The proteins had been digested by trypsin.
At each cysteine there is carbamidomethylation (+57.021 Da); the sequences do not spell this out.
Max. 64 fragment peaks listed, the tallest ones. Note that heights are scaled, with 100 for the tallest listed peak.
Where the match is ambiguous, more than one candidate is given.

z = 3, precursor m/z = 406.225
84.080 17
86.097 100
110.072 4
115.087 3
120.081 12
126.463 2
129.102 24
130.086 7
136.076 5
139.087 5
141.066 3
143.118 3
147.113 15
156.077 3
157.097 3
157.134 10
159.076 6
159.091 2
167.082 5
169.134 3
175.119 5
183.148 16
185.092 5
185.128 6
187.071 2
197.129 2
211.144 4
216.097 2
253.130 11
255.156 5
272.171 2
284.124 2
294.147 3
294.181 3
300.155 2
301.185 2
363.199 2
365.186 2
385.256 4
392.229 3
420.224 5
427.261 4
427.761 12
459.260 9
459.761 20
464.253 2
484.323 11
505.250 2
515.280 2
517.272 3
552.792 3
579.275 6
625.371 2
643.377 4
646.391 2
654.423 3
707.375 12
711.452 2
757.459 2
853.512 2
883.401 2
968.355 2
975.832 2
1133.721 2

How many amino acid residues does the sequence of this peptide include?
Its length is 11 residues.

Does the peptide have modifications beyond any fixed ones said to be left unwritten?
Yep: oxidation on M10.

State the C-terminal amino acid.
Lysine (K).

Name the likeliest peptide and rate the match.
{"IADPIKDVAM(+15.99)K": 0.99}

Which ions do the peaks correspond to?
m/z 84.080: imm. K-NH3
m/z 86.097: imm. L/I
m/z 129.102: y1-H2O
m/z 130.086: y1-NH3
m/z 147.113: y1
m/z 157.134: a2
m/z 159.076: int(AD-CO)
m/z 183.148: int(PI-CO)
m/z 185.128: b2
m/z 187.071: int(AD)
m/z 211.144: int(PI)
m/z 284.124: int(ADP)
m/z 294.147: y2
m/z 300.155: b3
m/z 301.185: y3-CH4SO
m/z 365.186: y3
m/z 427.261: y8-CH4SO 2+
m/z 459.260: y8 2+
m/z 464.253: y4
m/z 515.280: y5-CH4SO
m/z 579.275: y5
m/z 643.377: y6-CH4SO
m/z 707.375: y6
m/z 853.512: y8-CH4SO

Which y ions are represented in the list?
y1, y2, y3, y4, y5, y6 and y8.

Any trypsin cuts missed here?
Missed after K6; count 1.